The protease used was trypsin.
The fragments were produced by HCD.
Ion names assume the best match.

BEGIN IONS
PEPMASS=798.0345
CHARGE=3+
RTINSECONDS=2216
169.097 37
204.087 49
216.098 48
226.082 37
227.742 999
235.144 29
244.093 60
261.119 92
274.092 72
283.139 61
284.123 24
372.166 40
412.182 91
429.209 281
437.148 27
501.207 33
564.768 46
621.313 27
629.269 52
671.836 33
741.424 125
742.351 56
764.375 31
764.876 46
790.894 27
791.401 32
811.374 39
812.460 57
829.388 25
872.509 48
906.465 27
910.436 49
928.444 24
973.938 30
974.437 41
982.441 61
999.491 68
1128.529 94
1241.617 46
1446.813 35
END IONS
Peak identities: 261.119 = y2, 429.209 = y4, 372.166 = b3, 501.207 = b4, 629.269 = b5, 742.351 = b6, 829.388 = b7, 928.444 = b8, 999.491 = b9, 1128.529 = b10, 564.768 = b10²⁺, 1241.617 = b11, 621.313 = b11²⁺, 671.836 = b12²⁺, 764.375 = b14²⁺, 982.441 = b17²⁺, 244.093 = y2-NH3, 412.182 = y4-NH3, 811.374 = b7-H2O, 910.436 = b8-H2O, 973.938 = b17-NH3²⁺, 169.097 = int PA, 216.098 = int TN, 283.139 = int PAN, 437.148 = int C(+57.02)FE, 764.876 = b14²⁺ 13C, 974.437 = b17-NH3²⁺ 13C
Likeliest peptide: AYHEQLSVAEITNAC(+57.02)FEPANQ, almost certain
Modifications: carbamidomethylation on C15; Elemental formula: C103H154N28O36S; Theoretical neutral mass: 2391.0801 Da; Intensity explained: 50%; Precursor neutral mass: 2391.082 Da; Stretches of unproven order: A1-H3, N13-A14, C15-E17, P18-A19, N20-Q21